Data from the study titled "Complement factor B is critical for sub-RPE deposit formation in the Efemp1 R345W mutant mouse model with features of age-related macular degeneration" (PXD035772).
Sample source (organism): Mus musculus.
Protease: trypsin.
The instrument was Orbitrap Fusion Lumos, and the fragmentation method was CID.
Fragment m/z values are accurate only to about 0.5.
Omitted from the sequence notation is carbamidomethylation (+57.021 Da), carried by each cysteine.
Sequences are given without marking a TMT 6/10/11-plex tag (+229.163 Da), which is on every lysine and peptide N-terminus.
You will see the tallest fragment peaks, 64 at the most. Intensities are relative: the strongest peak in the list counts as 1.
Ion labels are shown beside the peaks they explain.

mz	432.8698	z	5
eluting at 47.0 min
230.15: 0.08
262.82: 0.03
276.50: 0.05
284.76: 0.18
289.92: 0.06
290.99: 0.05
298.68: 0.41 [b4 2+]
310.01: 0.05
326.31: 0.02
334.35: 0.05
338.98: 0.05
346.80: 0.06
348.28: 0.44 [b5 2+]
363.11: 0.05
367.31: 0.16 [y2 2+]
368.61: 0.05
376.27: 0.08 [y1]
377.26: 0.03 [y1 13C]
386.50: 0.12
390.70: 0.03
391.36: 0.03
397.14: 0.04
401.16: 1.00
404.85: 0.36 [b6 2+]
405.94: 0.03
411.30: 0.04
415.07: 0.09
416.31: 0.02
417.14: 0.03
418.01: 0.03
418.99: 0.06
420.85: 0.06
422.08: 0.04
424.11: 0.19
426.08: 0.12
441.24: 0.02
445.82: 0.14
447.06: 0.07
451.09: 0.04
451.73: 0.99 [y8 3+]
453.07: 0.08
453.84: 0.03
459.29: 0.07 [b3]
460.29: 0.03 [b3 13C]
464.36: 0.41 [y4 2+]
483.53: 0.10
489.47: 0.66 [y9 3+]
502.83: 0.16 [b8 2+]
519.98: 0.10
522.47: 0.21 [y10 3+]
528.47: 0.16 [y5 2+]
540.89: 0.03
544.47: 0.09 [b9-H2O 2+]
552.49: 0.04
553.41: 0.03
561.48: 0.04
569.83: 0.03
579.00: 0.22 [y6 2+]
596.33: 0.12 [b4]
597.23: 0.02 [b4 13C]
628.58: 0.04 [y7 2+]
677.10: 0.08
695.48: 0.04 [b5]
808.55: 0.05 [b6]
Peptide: AGTHVLPVTQGHKK (confidence 99%)
Mods: only the fixed ones
Precursor mass error: -1.0 ppm
Cleavages seen: 10 of 13
From protein: Alpha-2-macroglobulin-P (A2m, Q6GQT1)
Position in protein: 514-527
Taxon: Mus musculus
Measured neutral mass: 2159.313 Da